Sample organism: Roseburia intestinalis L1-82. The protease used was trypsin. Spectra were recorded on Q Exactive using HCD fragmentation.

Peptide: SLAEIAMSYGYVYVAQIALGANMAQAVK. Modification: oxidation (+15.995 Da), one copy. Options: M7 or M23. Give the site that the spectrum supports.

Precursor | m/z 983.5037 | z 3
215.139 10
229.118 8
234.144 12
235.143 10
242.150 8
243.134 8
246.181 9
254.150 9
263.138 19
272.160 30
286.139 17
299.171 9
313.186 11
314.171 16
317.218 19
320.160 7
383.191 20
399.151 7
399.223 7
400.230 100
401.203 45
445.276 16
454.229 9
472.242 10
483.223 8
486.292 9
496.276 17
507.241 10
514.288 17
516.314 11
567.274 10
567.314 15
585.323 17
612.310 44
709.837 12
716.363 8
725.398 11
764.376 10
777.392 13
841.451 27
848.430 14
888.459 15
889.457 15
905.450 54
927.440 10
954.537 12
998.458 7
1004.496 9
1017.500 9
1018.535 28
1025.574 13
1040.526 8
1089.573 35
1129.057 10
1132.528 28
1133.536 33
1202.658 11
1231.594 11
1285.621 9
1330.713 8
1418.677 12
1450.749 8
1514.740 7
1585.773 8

Modified at M23: SLAEIAMSYGYVYVAQIALGANM(ox)AQAVK. ion(s): y9 at 905.450, y10 at 1018.535 and y11 at 1089.573 | fits: M23 | does not fit: M7.

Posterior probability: 99%
Peak labels: 242.150: internal ALG, 246.181: y2, 254.150: b3-H2O, 272.160: b3, 299.171: internal VAQ, 313.186: internal AQI, 314.171: internal LAE, 317.218: y3, 320.160: internal GYV, 383.191: b4-H2O, 401.203: b4, 445.276: y4, 483.223: internal YGYV, 486.292: a5, 496.276: b5-H2O, 514.288: b5, 516.314: y5, 567.314: b6-H2O, 585.323: b6, 716.363: b7, 777.392: y7, 841.451: y9-CH4SO, 848.430: y8, 905.450: y9, 954.537: y10-CH4SO, 1018.535: y10, 1025.574: y11-CH4SO, 1089.573: y11, 1202.658: y12, 1285.621: b12, 1330.713: y13